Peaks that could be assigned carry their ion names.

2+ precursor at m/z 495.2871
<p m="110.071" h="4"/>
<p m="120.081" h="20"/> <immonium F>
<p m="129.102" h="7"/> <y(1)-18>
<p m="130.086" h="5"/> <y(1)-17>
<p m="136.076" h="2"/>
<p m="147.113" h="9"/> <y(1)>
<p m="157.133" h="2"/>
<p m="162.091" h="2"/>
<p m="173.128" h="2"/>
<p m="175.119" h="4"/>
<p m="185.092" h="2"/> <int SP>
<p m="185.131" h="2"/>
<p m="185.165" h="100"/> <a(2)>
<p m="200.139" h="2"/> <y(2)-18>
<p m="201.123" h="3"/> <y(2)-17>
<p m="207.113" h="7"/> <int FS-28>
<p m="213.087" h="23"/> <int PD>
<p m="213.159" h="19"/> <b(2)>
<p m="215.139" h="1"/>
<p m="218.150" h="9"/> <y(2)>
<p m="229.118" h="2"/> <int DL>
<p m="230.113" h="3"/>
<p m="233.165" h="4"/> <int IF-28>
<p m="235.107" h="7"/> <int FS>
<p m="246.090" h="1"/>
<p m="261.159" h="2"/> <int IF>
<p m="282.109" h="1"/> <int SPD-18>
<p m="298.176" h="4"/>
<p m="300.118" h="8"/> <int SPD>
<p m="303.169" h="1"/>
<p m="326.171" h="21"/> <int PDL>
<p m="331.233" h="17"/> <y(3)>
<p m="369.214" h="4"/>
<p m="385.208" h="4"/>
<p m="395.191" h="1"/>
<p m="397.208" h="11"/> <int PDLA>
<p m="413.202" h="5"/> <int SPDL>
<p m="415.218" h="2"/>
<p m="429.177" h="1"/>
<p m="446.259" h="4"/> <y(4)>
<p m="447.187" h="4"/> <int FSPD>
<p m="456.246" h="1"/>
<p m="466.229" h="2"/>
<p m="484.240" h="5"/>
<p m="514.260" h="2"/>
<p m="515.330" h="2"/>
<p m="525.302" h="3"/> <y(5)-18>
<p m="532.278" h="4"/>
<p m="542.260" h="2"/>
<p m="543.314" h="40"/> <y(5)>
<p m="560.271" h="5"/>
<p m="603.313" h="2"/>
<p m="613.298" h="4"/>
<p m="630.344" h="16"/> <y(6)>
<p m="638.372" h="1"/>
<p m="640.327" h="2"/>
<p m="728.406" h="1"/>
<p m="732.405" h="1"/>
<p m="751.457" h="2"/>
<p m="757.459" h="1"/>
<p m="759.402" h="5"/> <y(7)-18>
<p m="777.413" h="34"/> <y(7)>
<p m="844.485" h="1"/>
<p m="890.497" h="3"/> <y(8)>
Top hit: VIFSPDLAK
P(correct): 0.99
PTMs: none
Formula: C47H76N10O13
Explained intensity: 83%
Backbone bonds with an ion: 8 of 8
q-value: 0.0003
Neutral mass: 988.560 Da

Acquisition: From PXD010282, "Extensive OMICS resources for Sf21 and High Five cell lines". Organisms in this study: Spodoptera frugiperda and Trichoplusia ni. Conditions of this sample: strain: Sf21; material: cells; extract: tryptic peptides, high pH reversed-phase prefractionated; method: MaxQuant Andromeda peak list, HCD FTMS. Protease for the digest: trypsin. Fragment m/z values are singly charged equivalents where a charge could be assigned, and as recorded otherwise.